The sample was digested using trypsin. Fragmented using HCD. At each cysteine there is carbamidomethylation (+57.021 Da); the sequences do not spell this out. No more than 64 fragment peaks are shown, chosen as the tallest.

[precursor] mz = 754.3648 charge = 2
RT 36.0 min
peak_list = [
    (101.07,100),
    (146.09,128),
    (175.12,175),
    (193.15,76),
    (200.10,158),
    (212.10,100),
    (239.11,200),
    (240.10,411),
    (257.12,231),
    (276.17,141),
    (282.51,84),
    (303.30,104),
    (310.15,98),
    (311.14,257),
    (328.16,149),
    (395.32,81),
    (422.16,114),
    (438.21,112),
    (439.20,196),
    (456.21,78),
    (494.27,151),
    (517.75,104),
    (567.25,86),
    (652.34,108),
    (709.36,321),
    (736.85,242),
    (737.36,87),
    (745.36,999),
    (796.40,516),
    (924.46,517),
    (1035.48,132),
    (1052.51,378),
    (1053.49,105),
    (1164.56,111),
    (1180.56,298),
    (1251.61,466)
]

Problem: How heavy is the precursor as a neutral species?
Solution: A neutral mass of 1506.715 Da follows from (m/z − 1.00728) × 2.

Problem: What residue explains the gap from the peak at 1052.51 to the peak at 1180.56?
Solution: Peak-to-peak difference 128.05; matches glutamine (Q), residue mass 128.06.

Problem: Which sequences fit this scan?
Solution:
1) QQAQQQSGGTAFTR	very high, 99%

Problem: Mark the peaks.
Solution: a1 (101.07) | y1 (175.12) | int(QA) (200.10) | b2-H2O (239.11) | b2-NH3 (240.10) | b2 (257.12) | y2 (276.17) | b3-H2O (310.15) | b3-NH3 (311.14) | b3 (328.16) | b4-H2O (438.21) | b4-NH3 (439.20) | b4 (456.21) | y4 (494.27) | y10-H2O++ (517.75) | b5-NH3 (567.25) | y6 (652.34) | y7 (709.36) | prec-H2O++ (745.36) | y8 (796.40) | y9 (924.46) | y10-NH3 (1035.48) | y10 (1052.51) | y11 (1180.56) | y12 (1251.61)